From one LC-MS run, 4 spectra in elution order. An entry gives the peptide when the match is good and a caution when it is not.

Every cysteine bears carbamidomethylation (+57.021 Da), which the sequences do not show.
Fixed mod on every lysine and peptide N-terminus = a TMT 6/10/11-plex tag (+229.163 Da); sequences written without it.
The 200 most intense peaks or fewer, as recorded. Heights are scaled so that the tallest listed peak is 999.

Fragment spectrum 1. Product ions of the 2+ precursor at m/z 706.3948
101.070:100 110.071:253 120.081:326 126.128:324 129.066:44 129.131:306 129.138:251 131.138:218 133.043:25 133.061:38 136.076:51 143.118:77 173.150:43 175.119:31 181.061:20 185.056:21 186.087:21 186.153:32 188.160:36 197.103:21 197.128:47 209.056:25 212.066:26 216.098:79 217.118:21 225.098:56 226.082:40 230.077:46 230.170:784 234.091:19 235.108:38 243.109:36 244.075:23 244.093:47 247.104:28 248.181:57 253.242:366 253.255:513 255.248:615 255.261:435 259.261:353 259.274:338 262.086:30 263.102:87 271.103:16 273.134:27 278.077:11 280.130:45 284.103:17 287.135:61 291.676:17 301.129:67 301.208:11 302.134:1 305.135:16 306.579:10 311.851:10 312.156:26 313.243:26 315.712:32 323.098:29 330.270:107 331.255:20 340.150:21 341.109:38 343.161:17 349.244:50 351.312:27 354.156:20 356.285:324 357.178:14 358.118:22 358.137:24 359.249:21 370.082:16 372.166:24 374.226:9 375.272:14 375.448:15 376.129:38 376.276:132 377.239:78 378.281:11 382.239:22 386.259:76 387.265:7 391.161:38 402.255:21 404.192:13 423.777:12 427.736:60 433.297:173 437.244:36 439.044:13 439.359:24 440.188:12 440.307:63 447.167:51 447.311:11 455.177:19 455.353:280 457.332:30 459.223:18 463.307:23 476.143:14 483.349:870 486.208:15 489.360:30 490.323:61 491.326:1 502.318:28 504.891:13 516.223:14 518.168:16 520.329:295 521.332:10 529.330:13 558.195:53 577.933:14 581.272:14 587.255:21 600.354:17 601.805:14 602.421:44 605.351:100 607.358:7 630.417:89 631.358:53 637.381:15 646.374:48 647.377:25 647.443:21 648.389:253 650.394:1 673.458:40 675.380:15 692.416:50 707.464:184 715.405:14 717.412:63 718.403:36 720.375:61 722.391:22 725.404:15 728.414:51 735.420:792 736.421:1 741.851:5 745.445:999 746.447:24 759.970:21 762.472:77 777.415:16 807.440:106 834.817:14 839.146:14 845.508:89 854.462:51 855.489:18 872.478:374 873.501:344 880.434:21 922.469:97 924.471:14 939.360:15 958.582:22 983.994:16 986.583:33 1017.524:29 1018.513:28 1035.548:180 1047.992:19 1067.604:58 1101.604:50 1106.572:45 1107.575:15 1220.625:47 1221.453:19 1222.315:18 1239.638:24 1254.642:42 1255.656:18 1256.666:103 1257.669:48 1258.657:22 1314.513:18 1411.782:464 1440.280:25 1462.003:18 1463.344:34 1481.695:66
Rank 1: no confident match

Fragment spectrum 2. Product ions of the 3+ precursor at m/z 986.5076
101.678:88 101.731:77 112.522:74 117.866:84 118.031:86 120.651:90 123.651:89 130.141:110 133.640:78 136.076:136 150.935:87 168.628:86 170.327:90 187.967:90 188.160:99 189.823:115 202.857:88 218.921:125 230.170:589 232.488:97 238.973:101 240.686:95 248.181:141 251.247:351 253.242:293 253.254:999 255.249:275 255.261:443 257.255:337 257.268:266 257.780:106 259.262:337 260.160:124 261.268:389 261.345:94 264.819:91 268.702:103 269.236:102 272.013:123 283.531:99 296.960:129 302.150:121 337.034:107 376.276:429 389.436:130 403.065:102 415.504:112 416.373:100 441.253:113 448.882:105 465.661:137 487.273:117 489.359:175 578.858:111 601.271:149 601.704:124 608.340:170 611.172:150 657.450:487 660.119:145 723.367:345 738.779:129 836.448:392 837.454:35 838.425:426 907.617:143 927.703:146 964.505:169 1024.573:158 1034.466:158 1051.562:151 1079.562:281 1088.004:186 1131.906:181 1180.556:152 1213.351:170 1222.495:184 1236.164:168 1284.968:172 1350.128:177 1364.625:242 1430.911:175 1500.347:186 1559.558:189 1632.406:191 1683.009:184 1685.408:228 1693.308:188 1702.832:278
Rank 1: YGWSLQNDGNIYITNQEENIK
Confidence: 65%
Other contenders: something else (confidence 35%)
Ions assigned:
230.170	tag ion
376.276	y1
836.448	b5
723.367	b4
1364.625	b10
489.359	y2
608.340	a3
964.505	b6
136.076	imm(Y)
130.141	reporter ion
837.454	b5 13C

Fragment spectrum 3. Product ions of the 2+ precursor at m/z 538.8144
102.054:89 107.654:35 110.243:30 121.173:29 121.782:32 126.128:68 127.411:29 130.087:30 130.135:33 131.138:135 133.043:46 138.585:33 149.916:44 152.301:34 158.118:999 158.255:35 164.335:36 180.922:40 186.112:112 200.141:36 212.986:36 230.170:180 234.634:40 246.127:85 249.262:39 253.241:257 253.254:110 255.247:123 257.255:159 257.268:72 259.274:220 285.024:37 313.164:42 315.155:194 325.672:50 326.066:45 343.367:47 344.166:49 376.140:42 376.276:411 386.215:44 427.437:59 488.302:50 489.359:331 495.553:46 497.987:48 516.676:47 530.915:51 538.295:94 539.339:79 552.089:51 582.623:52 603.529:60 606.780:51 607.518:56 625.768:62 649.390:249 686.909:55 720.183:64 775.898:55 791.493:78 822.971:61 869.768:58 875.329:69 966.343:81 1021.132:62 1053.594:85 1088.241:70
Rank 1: not identified

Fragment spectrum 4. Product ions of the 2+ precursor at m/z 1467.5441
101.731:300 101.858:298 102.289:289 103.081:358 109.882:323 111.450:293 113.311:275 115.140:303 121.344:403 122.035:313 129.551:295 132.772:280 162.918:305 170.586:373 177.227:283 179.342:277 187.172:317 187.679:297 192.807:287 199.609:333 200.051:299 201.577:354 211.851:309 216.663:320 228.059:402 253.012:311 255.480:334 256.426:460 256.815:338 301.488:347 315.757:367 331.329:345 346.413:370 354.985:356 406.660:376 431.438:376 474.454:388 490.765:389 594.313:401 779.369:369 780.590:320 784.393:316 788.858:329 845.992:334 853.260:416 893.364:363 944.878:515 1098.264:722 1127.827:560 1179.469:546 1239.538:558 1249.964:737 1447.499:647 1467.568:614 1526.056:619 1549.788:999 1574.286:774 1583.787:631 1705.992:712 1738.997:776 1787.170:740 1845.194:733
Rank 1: no confident match

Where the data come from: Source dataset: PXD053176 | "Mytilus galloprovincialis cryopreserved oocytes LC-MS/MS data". The material is from Mytilus galloprovincialis. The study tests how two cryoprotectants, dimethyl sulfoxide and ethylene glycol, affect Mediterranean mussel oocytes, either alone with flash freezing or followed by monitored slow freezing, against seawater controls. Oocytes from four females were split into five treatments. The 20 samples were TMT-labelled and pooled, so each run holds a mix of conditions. The sample: material: oocytes; multiplexed conditions: seawater control, DMSO 1.5 M, ethylene glycol 1.5 M, each cryoprotectant with flash freezing or monitored slow freezing; fraction: 4. Peptides were generated by digestion with trypsin. Data acquired on LTQ Orbitrap Elite.